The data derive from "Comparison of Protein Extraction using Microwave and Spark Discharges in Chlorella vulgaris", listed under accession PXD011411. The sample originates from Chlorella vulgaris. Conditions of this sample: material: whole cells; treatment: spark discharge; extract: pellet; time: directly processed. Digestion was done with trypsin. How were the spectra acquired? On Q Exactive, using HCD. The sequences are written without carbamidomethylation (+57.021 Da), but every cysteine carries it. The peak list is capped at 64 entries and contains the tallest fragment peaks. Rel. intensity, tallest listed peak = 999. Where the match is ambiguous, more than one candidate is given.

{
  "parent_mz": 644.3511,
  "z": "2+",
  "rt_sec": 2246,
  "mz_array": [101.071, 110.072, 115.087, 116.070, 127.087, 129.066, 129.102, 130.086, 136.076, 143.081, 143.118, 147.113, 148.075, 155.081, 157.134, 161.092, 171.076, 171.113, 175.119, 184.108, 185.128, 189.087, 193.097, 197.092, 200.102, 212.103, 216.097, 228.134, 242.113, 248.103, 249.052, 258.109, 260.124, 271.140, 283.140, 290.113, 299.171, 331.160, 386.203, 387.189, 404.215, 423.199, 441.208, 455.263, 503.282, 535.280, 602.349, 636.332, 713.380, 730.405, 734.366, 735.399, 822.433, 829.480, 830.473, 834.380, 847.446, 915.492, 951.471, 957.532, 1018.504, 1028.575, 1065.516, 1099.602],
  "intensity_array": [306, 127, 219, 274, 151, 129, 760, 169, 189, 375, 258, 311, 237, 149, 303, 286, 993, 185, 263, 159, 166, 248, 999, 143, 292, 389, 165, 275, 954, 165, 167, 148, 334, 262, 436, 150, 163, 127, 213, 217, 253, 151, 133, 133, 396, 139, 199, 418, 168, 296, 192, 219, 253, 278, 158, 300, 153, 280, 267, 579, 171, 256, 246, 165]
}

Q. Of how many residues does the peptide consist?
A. Number of residues: 13.

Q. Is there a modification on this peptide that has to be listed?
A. No, nothing to report.

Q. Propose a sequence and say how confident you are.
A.
* STAAGAVQVVQEK (99%)

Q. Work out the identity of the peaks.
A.
147.11	y1 +K
404.22	y3 +QE
503.28	y4 +V
602.35	y5 +V
730.41	y6 +Q
829.48	y7 +V
957.53	y9 +GA
1028.58	y10 +A
1099.60	y11 +A
189.09	b2 +ST
260.12	b3 +A
331.16	b4 +A
129.10	y1-H2O
130.09	y1-NH3
386.20	y3-H2O
387.19	y3-NH3
713.38	y6-NH3
171.08	b2-H2O
242.11	b3-H2O
441.21	b6-H2O
161.09	a2
200.10	int. AAG
228.13	int. GAV
271.14	int. AAGA
299.17	int. AVQ
455.26	int. QVVQ
101.07	imm. Q

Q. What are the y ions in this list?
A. y1, y3, y4, y5, y6, y7, y9, y10 and y11.

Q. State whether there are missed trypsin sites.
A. There are none.

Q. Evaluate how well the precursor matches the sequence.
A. Taking 644.3488 as the calculated m/z, the error equals +3.6 ppm.

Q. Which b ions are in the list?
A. b2, b3 and b4.